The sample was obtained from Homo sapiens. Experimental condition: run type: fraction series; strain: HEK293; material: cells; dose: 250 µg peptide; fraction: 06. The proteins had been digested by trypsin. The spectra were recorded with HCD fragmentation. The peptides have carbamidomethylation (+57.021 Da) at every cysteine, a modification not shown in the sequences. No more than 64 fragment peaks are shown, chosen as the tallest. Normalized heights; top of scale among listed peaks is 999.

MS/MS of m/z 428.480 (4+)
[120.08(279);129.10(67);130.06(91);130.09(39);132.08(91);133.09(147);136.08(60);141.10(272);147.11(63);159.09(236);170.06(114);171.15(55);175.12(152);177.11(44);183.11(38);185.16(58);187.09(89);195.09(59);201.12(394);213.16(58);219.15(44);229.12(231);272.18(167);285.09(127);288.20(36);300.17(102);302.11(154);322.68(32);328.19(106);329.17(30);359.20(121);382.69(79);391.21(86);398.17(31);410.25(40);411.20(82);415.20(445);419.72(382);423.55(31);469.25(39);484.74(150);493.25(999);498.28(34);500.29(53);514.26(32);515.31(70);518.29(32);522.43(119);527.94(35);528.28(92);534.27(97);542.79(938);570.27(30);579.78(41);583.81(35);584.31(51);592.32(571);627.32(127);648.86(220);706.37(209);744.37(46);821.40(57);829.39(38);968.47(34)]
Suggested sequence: LWDLVVFGHERPSR (confidence 0.99)
Mods: none | Calculated mass: 1709.9002 Da | Intensity explained: 79% | Taxon: Homo sapiens | Precursor neutral mass: 1709.891 Da | Order not fixed by the main ion series: L1-W2, P12-S13
Peak annotations: y8^2+ = 493.25; y9^2+ = 542.79; y10^2+ = 592.32; b3 = 415.20; DL-CO internal = 201.12; y7^2+ = 419.72; F immonium = 120.08; W immonium = 159.09; DL internal = 229.12; y11^2+ = 648.86; y12^2+ = 706.37; a2 = 272.18; WD internal = 302.11; y1 = 175.12; y8-NH3^2+ = 484.74; y5-NH3 = 627.32; y3 = 359.20; DLV internal = 328.19; b2 = 300.17; y9-NH3^2+ = 534.27; b4 = 528.28; y6^2+ = 391.21; y7-NH3^2+ = 411.20; y6-NH3^2+ = 382.69; y4 = 515.31; GH internal = 195.09; LV-CO internal = 185.16; LV internal = 213.16; y7-NH3 = 821.40; a4 = 500.29; y10-NH3^2+ = 583.81; y4-NH3 = 498.28; y8-NH3 = 968.47; WDLV internal = 514.26; y5^2+ = 322.68; y8^3+ = 329.17